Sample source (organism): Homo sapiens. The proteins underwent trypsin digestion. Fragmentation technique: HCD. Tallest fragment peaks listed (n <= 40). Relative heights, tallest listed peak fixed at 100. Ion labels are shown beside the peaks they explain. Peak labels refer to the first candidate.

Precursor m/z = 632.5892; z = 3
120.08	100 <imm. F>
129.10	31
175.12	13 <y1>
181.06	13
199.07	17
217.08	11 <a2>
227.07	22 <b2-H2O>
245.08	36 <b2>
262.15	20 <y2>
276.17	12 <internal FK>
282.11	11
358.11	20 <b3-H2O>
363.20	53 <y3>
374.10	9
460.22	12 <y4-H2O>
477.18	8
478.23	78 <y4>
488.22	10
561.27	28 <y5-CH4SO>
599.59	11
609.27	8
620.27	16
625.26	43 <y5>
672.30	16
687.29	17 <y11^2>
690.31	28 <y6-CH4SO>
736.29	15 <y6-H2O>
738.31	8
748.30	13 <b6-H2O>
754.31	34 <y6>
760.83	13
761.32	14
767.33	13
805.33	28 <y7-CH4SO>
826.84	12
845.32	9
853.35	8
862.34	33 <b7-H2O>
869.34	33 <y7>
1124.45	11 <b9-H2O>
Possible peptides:
1) EDMFKDNFDEM[Oxidation]DTSR (prob. 0.99)
Modifications: oxidation on M11
Chemical formula: C77H114N20O32S2
Theoretical neutral mass: 1894.7349 Da
Mass error: +5.7 ppm
Matched intensity: 74%
Protein match: Tubulin gamma-1 chain (TUBG1, P23258)
Order not shown by the fragments: E1-D2, M3-F4, K5-F8